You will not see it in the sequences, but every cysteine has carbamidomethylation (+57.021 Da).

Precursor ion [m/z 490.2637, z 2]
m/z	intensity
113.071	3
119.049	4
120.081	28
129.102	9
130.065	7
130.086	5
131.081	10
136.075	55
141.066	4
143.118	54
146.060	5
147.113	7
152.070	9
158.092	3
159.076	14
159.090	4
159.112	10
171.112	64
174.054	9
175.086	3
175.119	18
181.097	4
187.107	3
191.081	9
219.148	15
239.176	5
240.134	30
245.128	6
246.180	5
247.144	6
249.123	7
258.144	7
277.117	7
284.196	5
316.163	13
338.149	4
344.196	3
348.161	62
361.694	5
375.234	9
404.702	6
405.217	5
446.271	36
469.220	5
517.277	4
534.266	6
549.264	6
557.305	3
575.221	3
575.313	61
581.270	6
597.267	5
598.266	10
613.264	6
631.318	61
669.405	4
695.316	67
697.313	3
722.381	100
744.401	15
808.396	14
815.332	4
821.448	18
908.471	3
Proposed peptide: ASVFEASLR
Confidence in the match: 99%
Could also be: nothing close
PTMs: none | Explained intensity: 36% | Backbone bonds with an ion: 6 of 8 | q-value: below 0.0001
Peaks accounted for: imm. F 120.081, a2 131.081, b2-H2O 141.066, y1-NH3 158.092, b2 159.076, y1 175.119, b3-H2O 240.134, b3 258.144, y6 2+ 361.694, y3 375.234, b4 405.217, y4 446.271, y5-H2O 557.305, y5 575.313, y6 722.381, y7 821.448
Probably mixed in: AVLPEM[Oxidation]FR [z=2] - b2 171.112, b3 284.196, y3 469.220, y4 598.266, y5 695.316, y6 808.396

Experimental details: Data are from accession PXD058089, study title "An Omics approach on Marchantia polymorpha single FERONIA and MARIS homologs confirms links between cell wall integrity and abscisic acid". Organism(s): Marchantia polymorpha. Digestion: trypsin. Mass spectrometer Q Exactive Plus, fragmentation HCD.